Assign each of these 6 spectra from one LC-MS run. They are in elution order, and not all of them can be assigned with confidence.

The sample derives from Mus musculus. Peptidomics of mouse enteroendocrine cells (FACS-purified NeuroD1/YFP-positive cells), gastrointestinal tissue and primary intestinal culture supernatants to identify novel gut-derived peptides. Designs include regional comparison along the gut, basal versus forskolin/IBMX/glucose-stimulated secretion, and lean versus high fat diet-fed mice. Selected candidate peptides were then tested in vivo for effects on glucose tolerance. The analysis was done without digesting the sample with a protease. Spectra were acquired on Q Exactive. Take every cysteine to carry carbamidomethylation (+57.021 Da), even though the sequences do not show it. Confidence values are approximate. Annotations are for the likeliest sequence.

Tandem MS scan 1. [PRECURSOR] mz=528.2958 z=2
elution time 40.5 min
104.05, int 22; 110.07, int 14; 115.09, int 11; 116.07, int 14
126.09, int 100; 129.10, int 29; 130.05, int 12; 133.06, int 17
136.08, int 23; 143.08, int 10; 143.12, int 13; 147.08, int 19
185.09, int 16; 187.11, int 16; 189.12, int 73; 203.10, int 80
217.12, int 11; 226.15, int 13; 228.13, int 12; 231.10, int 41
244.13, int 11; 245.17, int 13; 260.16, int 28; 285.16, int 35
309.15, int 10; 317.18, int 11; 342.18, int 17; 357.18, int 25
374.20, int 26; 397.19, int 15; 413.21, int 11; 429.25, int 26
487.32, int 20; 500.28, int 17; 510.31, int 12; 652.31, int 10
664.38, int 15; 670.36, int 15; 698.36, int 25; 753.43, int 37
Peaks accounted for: 133.06: y1, 228.13: b3, 285.16: b4, 317.18: y3, 357.18: y4-NH3, 374.20: y4, 413.21: b5, 664.38: b8-H2O
Candidate: GGLGQLGVGLAN
Match probability: 55%
Next best: LGGGLGGGLGGGLA [35%]
The fragments do not clearly separate these candidates.

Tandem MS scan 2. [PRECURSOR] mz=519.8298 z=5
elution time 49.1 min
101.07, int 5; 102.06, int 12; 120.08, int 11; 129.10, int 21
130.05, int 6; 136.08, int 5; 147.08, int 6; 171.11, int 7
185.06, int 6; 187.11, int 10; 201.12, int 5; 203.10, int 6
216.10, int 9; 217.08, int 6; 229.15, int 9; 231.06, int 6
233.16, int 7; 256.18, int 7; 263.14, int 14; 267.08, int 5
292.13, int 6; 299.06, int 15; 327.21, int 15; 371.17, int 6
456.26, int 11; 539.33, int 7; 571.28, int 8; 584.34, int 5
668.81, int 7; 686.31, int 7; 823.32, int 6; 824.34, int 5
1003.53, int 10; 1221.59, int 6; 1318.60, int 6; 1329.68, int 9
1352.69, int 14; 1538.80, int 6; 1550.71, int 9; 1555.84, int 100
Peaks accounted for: 101.07: Imm-Q, 102.06: Imm-E, 120.08: b2-NH3^2+, 231.06: y2-H2O, 256.18: b2, 327.21: b3, 456.26: b4, 571.28: b5, 668.81: y11^2+, 686.31: b6, 1221.59: y10, 1318.60: y11-H2O, 1550.71: y13
Candidate: RVAEDDEDDDVDTKKQKTEEDD
Match probability: 90%
Next best: n/a
Modified residues: none

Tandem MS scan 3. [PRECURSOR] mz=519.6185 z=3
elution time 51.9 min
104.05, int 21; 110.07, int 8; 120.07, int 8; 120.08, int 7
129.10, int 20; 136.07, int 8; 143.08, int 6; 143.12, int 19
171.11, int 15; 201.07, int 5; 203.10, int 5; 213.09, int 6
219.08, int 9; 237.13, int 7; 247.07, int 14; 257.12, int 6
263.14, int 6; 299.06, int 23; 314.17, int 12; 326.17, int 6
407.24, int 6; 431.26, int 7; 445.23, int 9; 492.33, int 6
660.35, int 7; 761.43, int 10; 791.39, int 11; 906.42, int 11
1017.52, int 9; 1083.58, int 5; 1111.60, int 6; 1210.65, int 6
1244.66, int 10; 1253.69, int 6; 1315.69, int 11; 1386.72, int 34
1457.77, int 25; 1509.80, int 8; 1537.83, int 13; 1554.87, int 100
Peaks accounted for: 143.12: a2, 171.11: b2, 257.12: int(AAN), 1017.52: y9, 1244.66: y11, 1315.69: y12, 1386.72: y13, 1457.77: y14
Candidate: VAAANIDDKRQVVSA
Match probability: 90%
Next best: n/a
Modified residues: none

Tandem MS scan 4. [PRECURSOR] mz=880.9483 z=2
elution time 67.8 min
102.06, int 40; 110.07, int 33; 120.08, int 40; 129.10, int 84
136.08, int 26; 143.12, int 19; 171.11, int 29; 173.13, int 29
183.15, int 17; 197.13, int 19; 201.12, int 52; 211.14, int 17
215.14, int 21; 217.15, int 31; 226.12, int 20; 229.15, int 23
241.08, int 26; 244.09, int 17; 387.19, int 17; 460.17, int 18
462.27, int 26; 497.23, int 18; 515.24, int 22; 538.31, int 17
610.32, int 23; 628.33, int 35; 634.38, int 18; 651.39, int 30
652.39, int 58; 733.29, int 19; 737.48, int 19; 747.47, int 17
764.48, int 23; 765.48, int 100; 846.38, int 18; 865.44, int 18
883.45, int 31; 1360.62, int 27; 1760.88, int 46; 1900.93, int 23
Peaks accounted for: 102.06: Imm-E, 173.13: a2, 201.12: b2, 217.15: y2, 387.19: int(DALS), 460.17: int(QESD), 497.23: b5-H2O, 515.24: b5, 610.32: b6-H2O, 628.33: b6, 883.45: b9-H2O, 1360.62: b13, 1760.88: precursor
Candidate: TVQDALSSVQESDIAVV
Match probability: 90%
Next best: n/a
Modified residues: none

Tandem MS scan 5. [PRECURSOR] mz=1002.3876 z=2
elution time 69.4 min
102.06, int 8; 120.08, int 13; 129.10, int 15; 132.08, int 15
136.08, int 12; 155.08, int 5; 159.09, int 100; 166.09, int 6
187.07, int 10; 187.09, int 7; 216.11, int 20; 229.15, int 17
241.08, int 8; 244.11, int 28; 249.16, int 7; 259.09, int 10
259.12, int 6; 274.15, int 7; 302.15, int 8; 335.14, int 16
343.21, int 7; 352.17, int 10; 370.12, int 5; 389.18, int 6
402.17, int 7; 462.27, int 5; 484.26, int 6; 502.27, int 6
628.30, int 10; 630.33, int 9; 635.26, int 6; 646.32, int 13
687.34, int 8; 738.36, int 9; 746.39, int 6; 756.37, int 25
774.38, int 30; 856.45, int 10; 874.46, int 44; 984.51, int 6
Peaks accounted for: 102.06: Imm-E, 120.08: Imm-F, 136.08: Imm-Y, 159.09: Imm-W, 166.09: y1, 249.16: a2, 352.17: y2, 635.26: b5
Candidate: YLDNEEEEEEEGEGWF
Match probability: 60%
Next best: anything else [40%]

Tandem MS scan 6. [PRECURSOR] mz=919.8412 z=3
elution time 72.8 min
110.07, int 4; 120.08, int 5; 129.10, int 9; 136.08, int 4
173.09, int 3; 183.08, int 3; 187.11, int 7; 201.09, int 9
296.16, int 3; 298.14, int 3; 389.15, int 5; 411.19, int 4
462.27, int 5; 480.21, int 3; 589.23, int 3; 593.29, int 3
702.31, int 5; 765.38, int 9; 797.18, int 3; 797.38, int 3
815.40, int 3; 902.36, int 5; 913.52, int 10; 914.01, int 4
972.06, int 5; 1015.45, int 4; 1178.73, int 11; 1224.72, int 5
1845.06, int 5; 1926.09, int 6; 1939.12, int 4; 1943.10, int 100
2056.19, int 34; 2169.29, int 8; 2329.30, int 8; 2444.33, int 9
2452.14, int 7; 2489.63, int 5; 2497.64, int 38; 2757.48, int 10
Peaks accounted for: 173.09: a2, 183.08: b2-H2O, 201.09: b2, 296.16: b3-H2O, 389.15: int(LDC), 411.19: b4-H2O, 589.23: b5, 702.31: b6, 797.38: b7-H2O, 815.40: b7, 972.06: y17^2+, 1178.73: y10, 1926.09: y17-NH3, 1943.10: y17, 2056.19: y18, 2169.29: y19, 2329.30: y20, 2444.33: y21, 2757.48: precursor
Candidate: EALDCILPPTRPTDKPLRLPLQDV
Match probability: 90%
Next best: n/a
Modified residues: only the fixed ones